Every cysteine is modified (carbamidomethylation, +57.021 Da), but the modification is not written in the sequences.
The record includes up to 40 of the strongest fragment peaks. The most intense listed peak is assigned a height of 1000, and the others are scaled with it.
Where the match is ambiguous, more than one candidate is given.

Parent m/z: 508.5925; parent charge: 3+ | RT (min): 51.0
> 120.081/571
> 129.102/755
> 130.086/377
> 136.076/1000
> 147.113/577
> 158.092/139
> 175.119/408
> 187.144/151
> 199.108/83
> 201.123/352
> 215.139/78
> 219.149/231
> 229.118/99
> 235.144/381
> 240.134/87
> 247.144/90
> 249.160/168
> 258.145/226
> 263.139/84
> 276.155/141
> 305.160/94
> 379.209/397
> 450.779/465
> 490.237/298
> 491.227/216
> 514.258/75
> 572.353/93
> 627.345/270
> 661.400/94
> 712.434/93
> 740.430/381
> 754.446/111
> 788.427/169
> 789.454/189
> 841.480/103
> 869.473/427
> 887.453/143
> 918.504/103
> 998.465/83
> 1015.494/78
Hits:
1. YVFVQNFNEHVK (good, 90%)
Mods: none | Molecular formula: C72H102N18O19 | Matched intensity: 41% | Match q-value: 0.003 | Measured neutral mass: 1522.756 Da | Residues whose order the peaks leave open: Y1-V2, F3-V4, N6-V11
Peaks accounted for: 120.081 (immonium F); 129.102 (y1-H2O); 130.086 (y1-NH3); 136.076 (immonium Y); 147.113 (y1); 235.144 (a2); 263.139 (b2); 887.453 (y7); 998.465 (y8-NH3); 1015.494 (y8)
Likely also present: DIREILEK [z=2] - 229.118 (b2); 276.155 (y2); 514.258 (b4); 627.345 (b5); 740.430 (b6); 869.473 (b7)

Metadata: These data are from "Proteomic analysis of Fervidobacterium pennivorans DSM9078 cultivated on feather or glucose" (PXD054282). The sample analysed here came from Fervidobacterium pennivorans DSM 9078. Experimental condition: strain: DSM 9078; genome: CP003260. The proteins were cleaved with trypsin. Mass spectrometer: Orbitrap Exploris 480.